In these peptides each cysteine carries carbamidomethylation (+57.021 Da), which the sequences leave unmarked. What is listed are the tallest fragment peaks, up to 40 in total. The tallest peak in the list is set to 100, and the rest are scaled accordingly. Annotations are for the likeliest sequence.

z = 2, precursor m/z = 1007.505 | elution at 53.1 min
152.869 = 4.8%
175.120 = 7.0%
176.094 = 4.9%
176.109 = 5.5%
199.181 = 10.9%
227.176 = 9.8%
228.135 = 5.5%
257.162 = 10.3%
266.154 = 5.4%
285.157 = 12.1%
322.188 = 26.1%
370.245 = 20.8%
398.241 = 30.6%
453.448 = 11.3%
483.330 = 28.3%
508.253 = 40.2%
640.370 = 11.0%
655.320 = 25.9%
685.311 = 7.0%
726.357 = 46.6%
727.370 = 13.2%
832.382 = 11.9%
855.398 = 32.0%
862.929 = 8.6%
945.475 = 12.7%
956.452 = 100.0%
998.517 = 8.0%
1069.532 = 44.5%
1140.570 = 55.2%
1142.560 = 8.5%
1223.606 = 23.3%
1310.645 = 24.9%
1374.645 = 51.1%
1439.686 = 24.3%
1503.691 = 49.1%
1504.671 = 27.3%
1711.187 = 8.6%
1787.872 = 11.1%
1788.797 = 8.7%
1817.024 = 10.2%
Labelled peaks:
- 175.120: y1 +R
- 322.188: y2 +F
- 508.253: y4 +GE
- 655.320: y5 +F
- 726.357: y6 +A
- 855.398: y7 +E
- 956.452: y8 +T
- 1069.532: y9 +I
- 1140.570: y10 +A
- 1374.645: y12 +SM(+15.99)
- 1503.691: y13 +E
- 227.176: b2 +LL
- 398.241: b5 +GGG
- 640.370: b7 +IE
- 945.475: b10 +SM(+15.99)A
- 1223.606: y11-CH4SO
- 1310.645: y12-CH4SO
- 1439.686: y13-CH4SO
- 199.181: a2
- 370.245: a5
- 228.135: internal-LGG
- 285.157: internal-LGGG
Rank 1: LLGGGIESM(+15.99)AITEAFGEFR
Probability correct: 99%
Modified residues: oxidation on M9
Theoretical neutral mass: 2012.9877 Da
Protein match: Meiotic recombination protein DMC1/LIM15 homolog (DMC1, Q14565)
Location: 111-129
Precursor neutral mass: 2012.995 Da
Order not shown by the fragments: S8-M9, G16-E17

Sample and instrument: Source organism: Homo sapiens. The peptides result from digestion with trypsin. Dissociation method: HCD.